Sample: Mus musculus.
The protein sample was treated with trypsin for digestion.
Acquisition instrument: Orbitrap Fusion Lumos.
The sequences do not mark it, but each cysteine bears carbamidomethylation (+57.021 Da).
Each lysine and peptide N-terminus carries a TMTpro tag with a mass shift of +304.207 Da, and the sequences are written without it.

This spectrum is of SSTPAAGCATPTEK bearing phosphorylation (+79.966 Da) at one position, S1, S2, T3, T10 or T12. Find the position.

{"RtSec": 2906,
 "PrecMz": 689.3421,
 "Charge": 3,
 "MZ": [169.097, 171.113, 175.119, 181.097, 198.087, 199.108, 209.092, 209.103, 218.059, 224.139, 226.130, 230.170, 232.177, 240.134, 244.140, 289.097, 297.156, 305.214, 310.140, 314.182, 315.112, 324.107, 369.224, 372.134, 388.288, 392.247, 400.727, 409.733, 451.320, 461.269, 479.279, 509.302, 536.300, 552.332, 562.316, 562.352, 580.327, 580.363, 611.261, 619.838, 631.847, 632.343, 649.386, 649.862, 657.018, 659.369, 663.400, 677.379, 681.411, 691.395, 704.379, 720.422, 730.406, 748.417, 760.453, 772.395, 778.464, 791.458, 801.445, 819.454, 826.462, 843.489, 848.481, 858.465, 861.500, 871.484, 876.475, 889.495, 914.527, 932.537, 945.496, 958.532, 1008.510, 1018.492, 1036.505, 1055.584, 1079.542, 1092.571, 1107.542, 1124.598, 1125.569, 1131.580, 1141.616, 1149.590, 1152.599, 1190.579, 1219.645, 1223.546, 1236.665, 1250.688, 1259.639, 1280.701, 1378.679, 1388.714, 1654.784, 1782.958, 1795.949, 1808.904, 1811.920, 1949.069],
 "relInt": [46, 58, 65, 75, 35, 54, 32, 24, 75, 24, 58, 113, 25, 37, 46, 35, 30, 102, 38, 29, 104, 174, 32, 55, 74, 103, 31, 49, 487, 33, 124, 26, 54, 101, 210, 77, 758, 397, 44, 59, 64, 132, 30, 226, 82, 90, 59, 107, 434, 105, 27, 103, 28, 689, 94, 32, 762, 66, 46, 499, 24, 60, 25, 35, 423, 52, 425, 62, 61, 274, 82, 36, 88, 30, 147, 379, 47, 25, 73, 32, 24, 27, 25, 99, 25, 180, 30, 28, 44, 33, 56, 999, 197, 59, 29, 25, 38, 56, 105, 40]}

The modification is placed on T10, which gives SSTPAAGCAT[Phospho]PTEK. The signal assigned to y3 at 681.411 and y4 at 778.464 is compatible with T10 and not with T12. Fits T10, not T3: b3 at 580.327, b5 at 748.417 and b6 at 819.454. The assignment to T10 agrees with b3 at 580.327, b5 at 748.417 and b6 at 819.454, while the assignment to S2 does not.

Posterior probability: 99%
Fragment ions: 169.097 (internal PA); 171.113 (internal TP-CO); 181.097 (internal TP-H2O); 199.108 (internal TP); 218.059 (internal GC); 240.134 (internal PAA); 289.097 (internal AGC); 297.156 (internal PAAG); 305.214 (cleaved tag); 392.247 (b1); 451.320 (y1); 461.269 (b2-H2O); 479.279 (b2); 552.332 (a3); 562.316 (b3-H2O); 562.352 (y2-H2O); 580.327 (b3); 580.363 (y2); 649.386 (a4); 659.369 (b4-H2O); 663.400 (y3-H2O); 677.379 (b4); 681.411 (y3); 720.422 (a5); 730.406 (b5-H2O); 748.417 (b5); 760.453 (y4-H2O); 778.464 (y4); 791.458 (a6); 801.445 (b6-H2O); 819.454 (b6); 848.481 (a7); 858.465 (b7-H2O); 861.500 (y5-H3PO4); 876.475 (b7); 932.537 (y6-H3PO4); 1008.510 (a8); 1018.492 (b8-H2O); 1036.505 (b8); 1079.542 (a9); 1092.571 (y7-H3PO4); 1107.542 (b9); 1149.590 (y8-H3PO4); 1190.579 (b10-H3PO4); 1388.714 (y11-H3PO4)